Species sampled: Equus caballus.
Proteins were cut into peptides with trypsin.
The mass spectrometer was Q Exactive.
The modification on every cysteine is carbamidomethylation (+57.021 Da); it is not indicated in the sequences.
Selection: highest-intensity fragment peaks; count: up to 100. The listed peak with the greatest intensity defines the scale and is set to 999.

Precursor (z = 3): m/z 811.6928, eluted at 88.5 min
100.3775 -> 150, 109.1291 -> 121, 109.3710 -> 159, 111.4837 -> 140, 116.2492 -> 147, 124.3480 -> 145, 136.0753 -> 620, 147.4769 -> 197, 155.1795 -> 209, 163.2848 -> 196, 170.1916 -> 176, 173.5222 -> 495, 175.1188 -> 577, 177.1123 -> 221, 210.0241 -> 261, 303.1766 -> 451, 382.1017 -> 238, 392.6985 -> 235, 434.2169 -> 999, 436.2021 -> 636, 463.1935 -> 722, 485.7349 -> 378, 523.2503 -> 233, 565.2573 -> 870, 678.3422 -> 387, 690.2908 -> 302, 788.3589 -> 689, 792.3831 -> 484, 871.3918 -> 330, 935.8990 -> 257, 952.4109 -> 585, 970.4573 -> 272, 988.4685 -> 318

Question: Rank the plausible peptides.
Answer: (pyro)-QHVDPEVTVGSDAYCNLMMQR
ID confidence: 99%

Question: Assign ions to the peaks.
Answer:
| m/z | ion |
|---|---|
| 175.1188 | y1 |
| 303.1766 | y2 |
| 434.2169 | y3 |
| 565.2573 | y4 |
| 678.3422 | y5 |
| 792.3831 | y6 |
| 952.4109 | y7 |
| 463.1935 | b4 |
| 788.3589 | b7 |
| 988.4685 | b9 |
| 523.2503 | b10^2+ |
| 871.3918 | b8-18 |
| 436.2021 | b8-18^2+ |
| 970.4573 | b9-18 |
| 485.7349 | b9-18^2+ |
| 136.0753 | imm Y |

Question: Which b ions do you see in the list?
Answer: b4, b7, b9 and b10.